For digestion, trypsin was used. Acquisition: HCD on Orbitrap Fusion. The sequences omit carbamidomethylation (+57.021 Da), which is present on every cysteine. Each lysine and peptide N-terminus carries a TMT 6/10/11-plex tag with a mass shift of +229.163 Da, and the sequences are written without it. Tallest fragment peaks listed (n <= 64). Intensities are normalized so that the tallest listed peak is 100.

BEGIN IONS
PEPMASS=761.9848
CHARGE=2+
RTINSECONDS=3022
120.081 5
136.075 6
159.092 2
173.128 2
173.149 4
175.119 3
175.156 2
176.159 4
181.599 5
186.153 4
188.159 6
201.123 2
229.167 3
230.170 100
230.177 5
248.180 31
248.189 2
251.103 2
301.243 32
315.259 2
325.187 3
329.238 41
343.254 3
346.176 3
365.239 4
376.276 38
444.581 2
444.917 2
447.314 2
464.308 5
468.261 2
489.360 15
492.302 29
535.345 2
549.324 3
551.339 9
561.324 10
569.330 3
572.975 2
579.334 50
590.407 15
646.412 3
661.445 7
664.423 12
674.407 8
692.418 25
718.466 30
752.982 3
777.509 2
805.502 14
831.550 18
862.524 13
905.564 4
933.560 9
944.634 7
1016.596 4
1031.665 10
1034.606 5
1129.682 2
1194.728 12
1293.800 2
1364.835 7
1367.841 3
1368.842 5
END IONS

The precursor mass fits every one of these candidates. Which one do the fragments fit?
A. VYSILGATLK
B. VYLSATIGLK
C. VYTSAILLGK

Result: A, VYSILGATLK. Series b and y, matched ions: 17 for A, 9 for B and 5 for C.

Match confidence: confident
Annotated peaks: 136.075 imm Y; 173.128 internal SI-CO; 201.123 internal SI; 230.170 intact tag; 251.103 internal YS; 301.243 a1; 329.238 b1; 376.276 y1; 464.308 a2; 489.360 y2; 492.302 b2; 551.339 a3; 561.324 b3-H2O; 579.334 b3; 590.407 y3; 661.445 y4; 664.423 a4; 674.407 b4-H2O; 692.418 b4; 718.466 y5; 752.982 prec-H2O++; 777.509 a5; 805.502 b5; 831.550 y6; 862.524 b6; 905.564 a7; 933.560 b7; 944.634 y7; 1016.596 b8-H2O; 1031.665 y8; 1034.606 b8; 1129.682 b9-H2O; 1194.728 y9